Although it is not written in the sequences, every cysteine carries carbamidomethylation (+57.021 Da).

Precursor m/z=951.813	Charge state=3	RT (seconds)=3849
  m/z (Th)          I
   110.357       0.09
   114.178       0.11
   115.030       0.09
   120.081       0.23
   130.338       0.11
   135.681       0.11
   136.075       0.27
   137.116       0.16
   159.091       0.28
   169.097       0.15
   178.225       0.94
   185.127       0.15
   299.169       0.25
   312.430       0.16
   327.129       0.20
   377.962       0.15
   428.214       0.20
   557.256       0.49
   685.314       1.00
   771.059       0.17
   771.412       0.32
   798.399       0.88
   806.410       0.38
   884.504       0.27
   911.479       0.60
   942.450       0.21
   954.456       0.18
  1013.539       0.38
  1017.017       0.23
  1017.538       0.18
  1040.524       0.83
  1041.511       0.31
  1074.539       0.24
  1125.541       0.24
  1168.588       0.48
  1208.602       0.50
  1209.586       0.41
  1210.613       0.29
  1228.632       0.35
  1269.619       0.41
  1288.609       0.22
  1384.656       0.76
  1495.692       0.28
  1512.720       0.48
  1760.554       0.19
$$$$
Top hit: LTK[Label:13C(6)15N(2)]DFSALESQLQDTQELLQEENR[Label:13C(6)15N(4)]
Probability correct: 99%
Modifications: a heavy SILAC label on K3 and a heavy SILAC label on R24
Chemical formula: C108[13C]12H195N27[15N]6O46
Source protein: Myosin-9 (MYH9, P35579)
Residues: 1299-1322
Organism: Homo sapiens
Order not shown by the fragments: L1-A7, S10-Q11, D14-T15
What each peak is:
mz,ion
120.081,Imm-F
185.127,y1
299.169,y2
428.214,y3
557.256,y4
685.314,y5
771.412,b7
798.399,y6
884.504,b8
911.479,y7
1013.539,b9
1040.524,y8
1168.588,y9
1210.613,b11-H2O
1228.632,b11
1384.656,y11
1495.692,y12-NH3
1512.720,y12

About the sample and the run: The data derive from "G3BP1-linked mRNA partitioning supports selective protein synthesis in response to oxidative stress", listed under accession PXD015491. In terms of species, the sample is from Homo sapiens. The enzyme used for digestion was trypsin. Peptides were fragmented with HCD and the spectra were recorded on Orbitrap Fusion Lumos.